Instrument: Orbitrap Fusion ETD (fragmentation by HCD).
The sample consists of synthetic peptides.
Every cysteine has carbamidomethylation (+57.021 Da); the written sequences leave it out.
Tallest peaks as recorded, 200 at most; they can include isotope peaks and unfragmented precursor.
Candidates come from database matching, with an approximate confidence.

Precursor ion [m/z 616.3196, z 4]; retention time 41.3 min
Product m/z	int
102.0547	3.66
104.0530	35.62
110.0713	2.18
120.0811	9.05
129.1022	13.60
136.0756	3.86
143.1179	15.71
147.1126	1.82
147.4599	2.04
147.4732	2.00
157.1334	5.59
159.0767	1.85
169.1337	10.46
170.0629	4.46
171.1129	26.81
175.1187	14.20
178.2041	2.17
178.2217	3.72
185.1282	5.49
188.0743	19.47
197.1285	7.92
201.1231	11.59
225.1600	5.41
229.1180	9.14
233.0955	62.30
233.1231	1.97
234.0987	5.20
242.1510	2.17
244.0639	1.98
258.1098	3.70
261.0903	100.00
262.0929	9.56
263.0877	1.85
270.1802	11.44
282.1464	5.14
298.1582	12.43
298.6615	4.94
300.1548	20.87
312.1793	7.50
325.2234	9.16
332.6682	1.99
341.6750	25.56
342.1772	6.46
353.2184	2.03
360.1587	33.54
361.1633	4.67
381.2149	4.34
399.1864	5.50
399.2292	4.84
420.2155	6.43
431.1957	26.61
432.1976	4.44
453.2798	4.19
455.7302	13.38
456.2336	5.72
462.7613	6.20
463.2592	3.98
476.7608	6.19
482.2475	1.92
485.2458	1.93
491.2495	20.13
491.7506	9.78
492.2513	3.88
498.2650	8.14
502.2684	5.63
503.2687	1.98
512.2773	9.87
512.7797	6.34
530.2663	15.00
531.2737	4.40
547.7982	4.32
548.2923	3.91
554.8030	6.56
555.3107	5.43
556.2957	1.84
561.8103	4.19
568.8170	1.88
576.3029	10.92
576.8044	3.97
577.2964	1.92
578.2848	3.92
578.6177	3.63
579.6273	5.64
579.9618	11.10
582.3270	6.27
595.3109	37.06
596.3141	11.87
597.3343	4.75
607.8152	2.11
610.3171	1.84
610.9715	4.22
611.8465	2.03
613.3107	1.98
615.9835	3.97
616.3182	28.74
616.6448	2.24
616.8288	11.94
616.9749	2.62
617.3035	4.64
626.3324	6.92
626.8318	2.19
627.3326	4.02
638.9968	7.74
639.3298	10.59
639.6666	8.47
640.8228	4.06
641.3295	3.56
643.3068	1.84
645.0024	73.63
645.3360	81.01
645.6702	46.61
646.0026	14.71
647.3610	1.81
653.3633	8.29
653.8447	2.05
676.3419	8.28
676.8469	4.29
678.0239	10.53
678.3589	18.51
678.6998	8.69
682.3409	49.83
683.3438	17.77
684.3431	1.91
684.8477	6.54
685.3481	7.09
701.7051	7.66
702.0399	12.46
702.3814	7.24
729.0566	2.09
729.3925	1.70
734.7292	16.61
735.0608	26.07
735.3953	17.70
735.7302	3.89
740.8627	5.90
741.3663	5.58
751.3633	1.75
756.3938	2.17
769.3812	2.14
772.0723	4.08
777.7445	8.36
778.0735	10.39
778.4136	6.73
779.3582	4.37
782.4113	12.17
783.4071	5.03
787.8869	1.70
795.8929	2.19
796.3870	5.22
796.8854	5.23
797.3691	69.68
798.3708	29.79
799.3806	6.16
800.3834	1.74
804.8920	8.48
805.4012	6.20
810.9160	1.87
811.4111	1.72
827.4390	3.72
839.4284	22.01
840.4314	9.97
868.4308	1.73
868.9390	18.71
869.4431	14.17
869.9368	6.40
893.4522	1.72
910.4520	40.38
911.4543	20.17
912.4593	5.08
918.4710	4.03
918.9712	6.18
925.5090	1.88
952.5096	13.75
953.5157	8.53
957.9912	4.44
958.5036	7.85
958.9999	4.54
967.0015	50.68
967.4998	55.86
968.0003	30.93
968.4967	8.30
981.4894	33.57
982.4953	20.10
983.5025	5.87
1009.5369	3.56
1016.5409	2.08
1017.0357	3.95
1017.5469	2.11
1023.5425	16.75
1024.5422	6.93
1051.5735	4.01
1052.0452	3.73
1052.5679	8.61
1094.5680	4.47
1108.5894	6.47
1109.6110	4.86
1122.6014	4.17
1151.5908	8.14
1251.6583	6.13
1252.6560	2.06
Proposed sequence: MEVAVPVKQEAEGLALDSPWHR, confident
Mods: none
Theoretical neutral mass: 2461.2424 Da
Explained intensity: 81%
Cleavages seen: 20 of 21
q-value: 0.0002
Marked peaks:
175.1187: y1
312.1793: y2
595.3109: y4
298.1582: y4++
682.3409: y5
341.6750: y5++
797.3691: y6
399.1864: y6++
910.4520: y7
455.7302: y7++
981.4894: y8
491.2495: y8++
1094.5680: y9
1151.5908: y10
576.3029: y10++
640.8228: y11++
676.3419: y12++
740.8627: y13++
804.8920: y14++
868.9390: y15++
579.6273: y15+++
918.4710: y16++
967.0015: y17++
645.0024: y17+++
1016.5409: y18++
678.0239: y18+++
1052.0452: y19++
701.7051: y19+++
734.7292: y20+++
777.7445: y21+++
261.0903: b2
360.1587: b3
431.1957: b4
530.2663: b5
556.2957: b10++
684.8477: b13++
577.2964: y4-H2O
578.2848: y4-NH3
332.6682: y5-H2O++
779.3582: y6-H2O
482.2475: y8-H2O++
795.8929: y14-H2O++
796.3870: y14-NH3++
957.9912: y17-H2O++
233.0955: a2
502.2684: a5
616.3182: parent++++
143.1179: internal-VA-CO
157.1334: internal-LA-CO
169.1337: internal-VP-CO
171.1129: internal-VA
185.1282: internal-LA
197.1285: internal-VP
201.1231: internal-EV-CO
229.1180: internal-EV
242.1510: internal-GLA
258.1098: internal-QE
270.1802: internal-VAV
282.1464: internal-EVA-H2O
300.1548: internal-EVA
325.2234: internal-PVK
399.2292: internal-EVAV
453.2798: internal-PVKQ
582.3270: internal-PVKQE
653.3633: internal-PVKQEA
102.0547: E immonium
104.0530: M immonium
110.0713: H immonium
234.0987: a2 M+1
262.0929: b2 M+1
298.6615: y4++ M+1
342.1772: y5++ M+1
361.1633: b3 M+1
432.1976: b4 M+1
456.2336: y7++ M+1
491.7506: y8++ M+1
492.2513: y8++ M+2
503.2687: a5 M+1
531.2737: b5 M+1
576.8044: y10++ M+1
579.9618: y15+++ M+1
596.3141: y4 M+1
641.3295: y11++ M+1
645.3360: y17+++ M+1
645.6702: y17+++ M+2
646.0026: y17+++ M+3
676.8469: y12++ M+1
678.3589: y18+++ M+1
678.6998: y18+++ M+2
683.3438: y5 M+1
684.3431: y5 M+2
685.3481: b13++ M+1
702.0399: y19+++ M+1
702.3814: y19+++ M+2
735.0608: y20+++ M+1
735.3953: y20+++ M+2
735.7302: y20+++ M+3
741.3663: y13++ M+1
778.0735: y21+++ M+1
778.4136: y21+++ M+2
796.8854: y14-NH3++ M+1
798.3708: y6 M+1
799.3806: y6 M+2
800.3834: y6 M+3
805.4012: y14++ M+1
869.4431: y15++ M+1
869.9368: y15++ M+2
911.4543: y7 M+1
912.4593: y7 M+2
918.9712: y16++ M+1
958.5036: y17-H2O++ M+1
958.9999: y17-H2O++ M+2
967.4998: y17++ M+1
968.0003: y17++ M+2
968.4967: y17++ M+3
982.4953: y8 M+1
983.5025: y8 M+2
1017.0357: y18++ M+1
1017.5469: y18++ M+2